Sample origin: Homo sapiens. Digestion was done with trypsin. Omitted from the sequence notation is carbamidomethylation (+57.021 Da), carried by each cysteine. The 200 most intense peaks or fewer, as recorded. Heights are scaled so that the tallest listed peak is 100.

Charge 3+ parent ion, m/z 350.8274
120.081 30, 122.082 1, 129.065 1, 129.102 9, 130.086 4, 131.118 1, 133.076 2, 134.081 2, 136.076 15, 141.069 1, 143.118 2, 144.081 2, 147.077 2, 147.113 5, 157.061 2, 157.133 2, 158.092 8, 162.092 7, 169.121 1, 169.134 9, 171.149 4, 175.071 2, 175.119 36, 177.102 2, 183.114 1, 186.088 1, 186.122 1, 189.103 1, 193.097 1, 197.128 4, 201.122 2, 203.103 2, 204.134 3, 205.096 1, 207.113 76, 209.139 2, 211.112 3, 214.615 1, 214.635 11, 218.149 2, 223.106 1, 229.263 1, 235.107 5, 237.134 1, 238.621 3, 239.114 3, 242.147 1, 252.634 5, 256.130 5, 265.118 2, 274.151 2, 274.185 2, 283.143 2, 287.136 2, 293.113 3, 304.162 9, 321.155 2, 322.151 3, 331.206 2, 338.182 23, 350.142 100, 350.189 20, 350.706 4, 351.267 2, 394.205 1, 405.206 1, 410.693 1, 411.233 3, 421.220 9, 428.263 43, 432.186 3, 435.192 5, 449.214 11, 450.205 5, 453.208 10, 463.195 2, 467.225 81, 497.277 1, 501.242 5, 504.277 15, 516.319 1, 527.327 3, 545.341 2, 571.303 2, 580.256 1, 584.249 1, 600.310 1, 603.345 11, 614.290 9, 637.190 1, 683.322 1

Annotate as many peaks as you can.
175.119 [y1 +R]; 338.182 [y2 +Y]; 453.208 [y3 +D]; 584.249 [y4 +M]; 683.322 [y5 +V]; 410.693 [y6^2 +H]; 467.225 [b4]; 158.092 [y1-NH3]; 321.155 [y2-NH3]; 449.214 [b4-H2O]; 580.256 [b5-H2O]; 203.103 [a2]; 136.076 [immonium Y]

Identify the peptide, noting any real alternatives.
ETHVMDYR (confidence 99%)

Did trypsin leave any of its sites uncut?
None present.

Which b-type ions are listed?
b4.

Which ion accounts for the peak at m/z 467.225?
The peak at m/z 467.225 is the ion b4, which here means the first 4 residues (ETHV), charge 1+.

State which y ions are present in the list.
y1, y2, y3, y4, y5 and y6.